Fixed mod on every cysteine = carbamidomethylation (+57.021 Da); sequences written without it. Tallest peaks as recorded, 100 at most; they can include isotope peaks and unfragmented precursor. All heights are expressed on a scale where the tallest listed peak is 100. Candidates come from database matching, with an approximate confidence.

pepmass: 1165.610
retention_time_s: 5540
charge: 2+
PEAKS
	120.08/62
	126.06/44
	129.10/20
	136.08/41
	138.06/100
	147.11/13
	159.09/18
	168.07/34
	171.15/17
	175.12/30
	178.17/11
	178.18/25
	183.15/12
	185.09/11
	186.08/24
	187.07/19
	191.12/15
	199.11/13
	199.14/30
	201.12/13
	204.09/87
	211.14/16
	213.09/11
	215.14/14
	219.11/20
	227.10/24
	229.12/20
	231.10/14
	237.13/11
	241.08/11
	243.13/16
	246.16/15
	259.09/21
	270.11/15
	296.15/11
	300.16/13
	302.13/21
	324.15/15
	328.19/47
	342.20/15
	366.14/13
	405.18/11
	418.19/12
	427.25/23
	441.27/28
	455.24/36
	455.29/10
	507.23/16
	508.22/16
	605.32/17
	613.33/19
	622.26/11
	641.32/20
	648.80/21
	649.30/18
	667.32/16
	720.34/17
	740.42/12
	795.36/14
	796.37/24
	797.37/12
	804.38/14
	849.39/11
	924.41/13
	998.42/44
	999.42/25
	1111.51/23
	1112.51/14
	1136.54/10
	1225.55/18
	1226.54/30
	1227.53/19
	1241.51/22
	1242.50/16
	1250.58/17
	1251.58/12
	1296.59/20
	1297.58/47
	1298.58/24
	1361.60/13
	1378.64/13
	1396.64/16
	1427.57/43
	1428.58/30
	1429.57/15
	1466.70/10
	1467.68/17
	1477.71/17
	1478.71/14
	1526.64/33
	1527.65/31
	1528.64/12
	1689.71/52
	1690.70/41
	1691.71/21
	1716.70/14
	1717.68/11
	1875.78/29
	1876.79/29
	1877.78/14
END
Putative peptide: VVELLADIVQNSSLEDSQ[Deamidated]IEK
Confidence in the match: fairly confident, 85%
Lower-ranked matches: something unlisted [doubtful, 15%]
Modifications: deamidation on Q18 | Molecular formula: C100H168N24O39 | Source protein: Cytochrome b-c1 complex subunit 1, mitochondrial (Uqcrc1, Q9CZ13) | Residues: 143-163 | Species: Mus musculus | Residues the ladder does not order: L5-D7, S12-L14, S17-E20
Fragment annotation: y(1) = 147.11 | y(5) = 605.32 | y(6) = 720.34 | y(7) = 849.39 | y(10) = 1136.54 | y(11) = 1250.58 | y(12) = 1378.64 | y(13) = 1477.71 | b(2) = 199.14 | b(3) = 328.19 | b(4) = 441.27 | b(7) = 740.42 | y(1)-H2O = 129.10 | y(12)-NH3 = 1361.60 | a(2) = 171.15 | y(11) iso1 = 1251.58 | y(13) iso1 = 1478.71

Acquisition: Recorded for this sample: organism: Mus musculus; material: brain; treatment: sialidase. The protein sample was treated with trypsin for digestion. These are HCD spectra acquired on Orbitrap Fusion Lumos.